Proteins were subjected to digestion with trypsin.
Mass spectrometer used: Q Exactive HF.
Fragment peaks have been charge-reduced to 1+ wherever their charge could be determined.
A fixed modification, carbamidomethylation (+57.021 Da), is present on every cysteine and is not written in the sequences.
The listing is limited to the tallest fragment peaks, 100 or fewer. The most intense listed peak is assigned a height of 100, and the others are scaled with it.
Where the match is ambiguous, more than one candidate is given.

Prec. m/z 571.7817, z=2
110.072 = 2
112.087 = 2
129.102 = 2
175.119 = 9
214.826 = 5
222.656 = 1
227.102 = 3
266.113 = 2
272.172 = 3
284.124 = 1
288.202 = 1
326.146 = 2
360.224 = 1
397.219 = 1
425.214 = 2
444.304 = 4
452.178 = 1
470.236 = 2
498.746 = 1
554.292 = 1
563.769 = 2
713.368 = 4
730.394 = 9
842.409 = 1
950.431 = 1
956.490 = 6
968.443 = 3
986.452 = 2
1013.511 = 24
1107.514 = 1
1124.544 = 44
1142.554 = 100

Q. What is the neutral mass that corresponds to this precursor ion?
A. Neutral mass = 2 × (m/z − 1.00728) = 1141.549 Da.

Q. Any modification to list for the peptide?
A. No modifications to list.

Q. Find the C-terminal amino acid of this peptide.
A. Residue: arginine (R).

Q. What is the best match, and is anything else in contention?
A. EGPEGNDIRR
Conf.: high

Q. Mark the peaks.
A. imm R-NH3 112.087, y1 175.119, b3-H2O 266.113, b3 284.124, y3 444.304, b5-H2O 452.178, y8-NH3++ 470.236, y9-NH3++ 498.746, y6-NH3 713.368, y6 730.394, y7-NH3 842.409, b9-H2O 950.431, y8 956.490, b9 968.443, y9 1013.511, precursor 1142.554

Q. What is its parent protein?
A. AMP deaminase 2 (AMPD2, Q01433), residues 769 to 778.

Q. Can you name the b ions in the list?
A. b3 and b9.